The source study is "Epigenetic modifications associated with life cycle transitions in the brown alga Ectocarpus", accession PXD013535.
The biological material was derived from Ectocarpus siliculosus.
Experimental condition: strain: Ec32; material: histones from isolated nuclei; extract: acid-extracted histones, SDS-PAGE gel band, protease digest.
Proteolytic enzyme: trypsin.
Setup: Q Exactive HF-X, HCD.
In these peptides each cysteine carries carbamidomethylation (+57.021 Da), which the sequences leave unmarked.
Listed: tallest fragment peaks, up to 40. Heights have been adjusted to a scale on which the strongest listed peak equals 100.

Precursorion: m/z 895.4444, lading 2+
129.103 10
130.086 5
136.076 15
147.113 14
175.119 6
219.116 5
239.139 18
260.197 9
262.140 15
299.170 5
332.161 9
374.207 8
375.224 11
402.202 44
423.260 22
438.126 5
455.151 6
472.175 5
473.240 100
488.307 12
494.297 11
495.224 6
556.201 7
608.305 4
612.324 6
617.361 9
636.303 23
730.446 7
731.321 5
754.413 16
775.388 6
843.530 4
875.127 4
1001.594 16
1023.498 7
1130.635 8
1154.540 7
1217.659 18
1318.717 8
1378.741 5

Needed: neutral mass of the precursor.
Multiplying (m/z − 1.00728) by 2 gives a neutral mass of 1788.874 Da.

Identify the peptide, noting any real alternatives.
AGDNNTSEGTLLELLDK 99%

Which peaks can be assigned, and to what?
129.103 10 y1-H2O
130.086 5 y1-NH3
136.076 15 ?
147.113 14 y1
175.119 6 ?
219.116 5 ?
239.139 18 ?
260.197 9 ?
262.140 15 y2
299.170 5 ?
332.161 9 ?
374.207 8 ?
375.224 11 y3
402.202 44 ?
423.260 22 ?
438.126 5 ?
455.151 6 b5-NH3
472.175 5 b5
473.240 100 ?
488.307 12 y4
494.297 11 ?
495.224 6 ?
556.201 7 b6-NH3
608.305 4 ?
612.324 6 ?
617.361 9 y5
636.303 23 ?
730.446 7 y6
731.321 5 ?
754.413 16 ?
775.388 6 ?
843.530 4 y7
875.127 4 ?
1001.594 16 y9
1023.498 7 ?
1130.635 8 y10
1154.540 7 ?
1217.659 18 y11
1318.717 8 y12
1378.741 5 ?